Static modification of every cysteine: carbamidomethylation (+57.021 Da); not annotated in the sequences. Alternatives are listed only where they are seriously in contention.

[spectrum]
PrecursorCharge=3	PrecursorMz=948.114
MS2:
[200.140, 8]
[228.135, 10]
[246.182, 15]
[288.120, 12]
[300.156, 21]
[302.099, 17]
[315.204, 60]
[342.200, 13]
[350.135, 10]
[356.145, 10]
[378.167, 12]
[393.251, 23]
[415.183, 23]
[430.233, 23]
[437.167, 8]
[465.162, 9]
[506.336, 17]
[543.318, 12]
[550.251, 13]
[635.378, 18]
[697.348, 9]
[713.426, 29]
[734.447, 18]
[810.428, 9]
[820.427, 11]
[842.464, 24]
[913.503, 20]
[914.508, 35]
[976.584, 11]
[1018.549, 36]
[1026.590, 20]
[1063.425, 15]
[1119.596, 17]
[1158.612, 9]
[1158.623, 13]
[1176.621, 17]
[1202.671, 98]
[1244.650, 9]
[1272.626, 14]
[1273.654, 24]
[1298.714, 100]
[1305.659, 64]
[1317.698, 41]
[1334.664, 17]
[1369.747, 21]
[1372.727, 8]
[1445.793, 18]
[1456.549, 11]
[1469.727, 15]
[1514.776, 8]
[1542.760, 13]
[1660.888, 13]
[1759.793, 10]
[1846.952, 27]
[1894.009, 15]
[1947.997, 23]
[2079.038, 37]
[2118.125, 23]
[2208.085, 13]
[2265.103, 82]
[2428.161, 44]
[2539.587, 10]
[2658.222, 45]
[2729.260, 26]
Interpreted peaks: 246.18 = y2 | 393.25 = y3 | 506.34 = y4 | 635.38 = y5 | 734.45 = y6 | 1202.67 = y10 | 1317.70 = y11 | 1445.79 = y12 | 1660.89 = y14 | 1846.95 = y16 | 1948.00 = y17 | 2079.04 = y18 | 2208.09 = y19 | 2265.10 = y20 | 2428.16 = y21 | 2658.22 = y23 | 2729.26 = y24 | 300.16 = b3 | 415.18 = b4 | 288.12 = internal TGE | 302.10 = internal ADD | 350.14 = internal YGE | 356.15 = internal PEE | 465.16 = internal ADDY
Putative IDs:
1. LADDYGEMTGESQKDPEEIVELFVK, 99%
Chemical formula: C124H192N28O46S
Theoretical neutral mass: 2841.3266 Da
Explained intensity: 45%
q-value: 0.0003
Measured neutral mass: 2841.320 Da

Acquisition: Species sampled: Streptomyces rimosus subsp. rimosus. Sample conditions: material: cells. Protease: trypsin. MS instrument: Q Exactive HF. Processing: isotope clusters collapsed and converted to charge 1; other peaks left as measured.